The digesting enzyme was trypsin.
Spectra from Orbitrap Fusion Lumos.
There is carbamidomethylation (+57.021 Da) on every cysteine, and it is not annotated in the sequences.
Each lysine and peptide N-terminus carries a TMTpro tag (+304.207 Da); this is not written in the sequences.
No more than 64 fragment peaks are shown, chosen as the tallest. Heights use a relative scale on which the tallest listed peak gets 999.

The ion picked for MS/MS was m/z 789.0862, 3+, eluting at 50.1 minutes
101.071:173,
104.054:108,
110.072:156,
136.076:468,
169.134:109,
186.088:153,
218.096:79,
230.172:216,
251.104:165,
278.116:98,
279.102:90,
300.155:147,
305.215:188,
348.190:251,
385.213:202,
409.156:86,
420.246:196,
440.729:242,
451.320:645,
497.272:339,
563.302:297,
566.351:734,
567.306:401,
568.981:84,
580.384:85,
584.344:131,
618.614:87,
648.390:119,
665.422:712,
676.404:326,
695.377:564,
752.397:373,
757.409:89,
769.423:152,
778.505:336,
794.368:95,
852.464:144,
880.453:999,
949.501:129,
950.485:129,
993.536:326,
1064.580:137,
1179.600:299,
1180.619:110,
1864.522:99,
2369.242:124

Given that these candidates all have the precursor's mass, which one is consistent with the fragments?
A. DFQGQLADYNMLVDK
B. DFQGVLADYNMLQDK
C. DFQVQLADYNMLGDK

A, that is, DFQGQLADYNMLVDK.

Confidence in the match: 99%
Fragment ions: 880.453 b5 | 566.351 y2 | 665.422 y3 | 451.320 y1 | 695.377 b3 | 136.076 imm. Y | 567.306 b2 | 752.397 b4 | 778.505 y4 | 993.536 b6 | 1179.600 b8 | 420.246 b1 | 305.215 cleaved tag | 101.071 imm. Q | 251.104 DY-CO internal | 186.088 QG internal | 300.155 LAD internal | 852.464 a5 | 1064.580 b7 | 648.390 y3-NH3 | 104.054 imm. M | 278.116 YN internal | 279.102 DY internal | 409.156 YNM internal